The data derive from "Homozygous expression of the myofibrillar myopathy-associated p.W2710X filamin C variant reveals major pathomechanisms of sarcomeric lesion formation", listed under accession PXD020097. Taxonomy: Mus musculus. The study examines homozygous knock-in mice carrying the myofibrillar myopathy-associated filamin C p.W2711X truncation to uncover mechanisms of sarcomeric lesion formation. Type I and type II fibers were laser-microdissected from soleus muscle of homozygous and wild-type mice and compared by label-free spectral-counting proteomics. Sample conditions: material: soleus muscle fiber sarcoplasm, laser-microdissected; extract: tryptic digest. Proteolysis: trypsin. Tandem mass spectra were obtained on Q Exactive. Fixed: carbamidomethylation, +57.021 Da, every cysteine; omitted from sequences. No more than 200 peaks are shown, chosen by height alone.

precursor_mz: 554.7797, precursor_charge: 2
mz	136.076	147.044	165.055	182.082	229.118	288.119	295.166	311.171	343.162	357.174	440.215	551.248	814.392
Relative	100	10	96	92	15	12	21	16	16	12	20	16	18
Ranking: {"VENLTEGAIY": "90%"}
Mods: none
Molecular formula: C49H77N11O18
Monoisotopic mass: 1107.5448 Da
Precursor mass error: +0.0 ppm
Explained intensity: 62%
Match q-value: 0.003
Species: Mus musculus
Observed mass: 1107.545 Da
Cleavage: one end was not made by the enzyme
Peak identities: y1 (182.08) | y2 (295.17) | b2 (229.12) | b3 (343.16) | b8 (814.39) | int. TEG (288.12) | immonium Y (136.08)